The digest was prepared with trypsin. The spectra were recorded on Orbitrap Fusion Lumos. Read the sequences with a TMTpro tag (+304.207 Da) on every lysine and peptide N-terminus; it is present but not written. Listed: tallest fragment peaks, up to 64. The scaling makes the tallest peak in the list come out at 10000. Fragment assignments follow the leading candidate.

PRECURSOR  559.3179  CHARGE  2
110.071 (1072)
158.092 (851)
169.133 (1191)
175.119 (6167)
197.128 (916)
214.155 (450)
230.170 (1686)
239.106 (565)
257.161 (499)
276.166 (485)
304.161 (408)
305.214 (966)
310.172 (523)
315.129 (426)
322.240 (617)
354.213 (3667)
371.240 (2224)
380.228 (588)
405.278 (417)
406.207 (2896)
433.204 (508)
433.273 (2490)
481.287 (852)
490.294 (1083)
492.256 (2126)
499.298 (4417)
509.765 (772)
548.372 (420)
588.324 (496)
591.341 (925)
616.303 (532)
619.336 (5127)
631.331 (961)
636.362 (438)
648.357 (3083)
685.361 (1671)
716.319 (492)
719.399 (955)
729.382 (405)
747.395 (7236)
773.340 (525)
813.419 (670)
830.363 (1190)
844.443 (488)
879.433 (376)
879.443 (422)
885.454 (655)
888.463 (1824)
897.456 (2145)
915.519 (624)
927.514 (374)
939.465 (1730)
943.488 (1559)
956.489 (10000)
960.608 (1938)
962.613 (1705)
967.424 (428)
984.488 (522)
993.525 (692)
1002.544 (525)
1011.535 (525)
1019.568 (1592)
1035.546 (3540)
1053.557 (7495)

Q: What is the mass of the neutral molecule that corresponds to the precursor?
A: Computed: 1116.621 Da. Method: (m/z − 1.00728) × 2.

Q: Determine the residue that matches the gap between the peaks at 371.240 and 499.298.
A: The gap equals 128.058 and corresponds to glutamine (Q), which has a residue mass of 128.059.

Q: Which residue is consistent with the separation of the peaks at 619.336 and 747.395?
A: Subtraction gives 128.059, which matches the residue mass of glutamine (Q) (128.059).

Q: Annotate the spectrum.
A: y1+ +R = 175.119 | y3+ +PV = 371.240 | y4+ +Q = 499.298 | y6+ +GE = 685.361 | b1+ +Q = 433.273 | b2+ +G = 490.294 | b3+ +E = 619.336 | b4+ +Q = 747.395 | b5+ +P = 844.443 | y1-NH3+ = 158.092 | y2-NH3+ = 257.161 | y3-NH3+ = 354.213 | y4-H2O+ = 481.287 | b4-H2O+ = 729.382 | a1+ = 405.278 | a3+ = 591.341 | a4+ = 719.399 | int(GEQ) = 315.129 | intact tag = 305.214

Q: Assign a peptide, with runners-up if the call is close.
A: QGEQPVR
Est. probability: 99%
Other contenders: none close

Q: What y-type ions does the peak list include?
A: y1, y3, y4 and y6.

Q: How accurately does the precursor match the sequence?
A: Computed m/z 559.3179, giving 0.0 ppm error.

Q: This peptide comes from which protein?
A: Sarcoplasmic/endoplasmic reticulum calcium ATPase 3 (Atp2a3, Q64518), residues 397 to 403.